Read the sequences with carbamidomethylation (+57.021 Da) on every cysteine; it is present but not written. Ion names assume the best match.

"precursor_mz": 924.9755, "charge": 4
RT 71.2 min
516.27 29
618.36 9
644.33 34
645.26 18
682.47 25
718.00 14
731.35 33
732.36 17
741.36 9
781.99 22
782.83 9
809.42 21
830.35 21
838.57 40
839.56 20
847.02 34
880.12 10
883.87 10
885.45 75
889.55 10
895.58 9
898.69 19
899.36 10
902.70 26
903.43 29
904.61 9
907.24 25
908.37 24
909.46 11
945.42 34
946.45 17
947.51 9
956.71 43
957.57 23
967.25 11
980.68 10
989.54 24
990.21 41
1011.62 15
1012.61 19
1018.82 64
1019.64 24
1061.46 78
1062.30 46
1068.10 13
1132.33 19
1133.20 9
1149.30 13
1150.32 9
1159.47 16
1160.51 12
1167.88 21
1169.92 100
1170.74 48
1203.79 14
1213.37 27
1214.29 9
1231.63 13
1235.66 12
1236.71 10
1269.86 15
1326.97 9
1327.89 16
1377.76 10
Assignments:
516.27,y5
644.33,y6 +K
731.35,y7 +S
830.35,y8 +V
945.42,y9 +D
1159.47,y11 +DV
1011.62,y18^2+
1068.10,y19^2+ +I
1132.33,y20^2+ +Q
1167.88,y21^2+ +A
1231.63,y22^2+ +Q
1235.66,b10
618.36,b10^2+
682.47,b11^2+ +Q
718.00,b12^2+ +A
781.99,b13^2+ +Q
838.57,b14^2+ +I
967.25,b16^2+ +QE
1149.30,b19^2+ +QHV
1213.37,b20^2+ +Q
1269.86,b21^2+ +I
847.02,b21^3+
885.45,b22^3+ +D
956.71,b24^3+ +VD
1018.82,b26^3+ +VS
1061.46,b27^3+ +K
1169.92,b30^3+ +PDL
645.26,y6 isotope
732.36,y7 isotope
946.45,y9 isotope
1160.51,y11 isotope
1236.71,b10 isotope
Suggested sequence: KLHDEEIQELQAQIQEQHVQIDVDVSKPDLTA [firm, 99%]
PTMs: none | Monoisotopic mass: 3695.8642 Da | Intensity explained: 61% | Bonds covered: 16 of 31 | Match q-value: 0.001 | Protein's organism: Mus musculus | Observed mass: 3695.873 Da | Specificity: one end was not made by the enzyme | Order taken from the database: K1-L10, Q15-E16, Q17-V19, P28-L30, T31-A32

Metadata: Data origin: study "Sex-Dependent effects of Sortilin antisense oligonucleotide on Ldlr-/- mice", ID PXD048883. Organism: Mus musculus. The study tests whether silencing sortilin with an antisense oligonucleotide reduces atherosclerosis and vascular calcification, and whether the effect depends on sex. Male and female Ldlr-deficient mice on a high-fat diet received a control antisense oligonucleotide or the sortilin one for 15 weeks (n=5 per group). Aortic arches were analysed by label-free proteomics. Sample conditions: material: aortic arch; genotype: Ldlr knockout; medium: high-fat diet; time: 15 weeks of treatment; treatment: control antisense oligonucleotide (ASO-CT). Digestion was done with trypsin. MS/MS on Orbitrap Fusion Lumos, fragmentation by CID. Fragment tolerance: 0.5 m/z.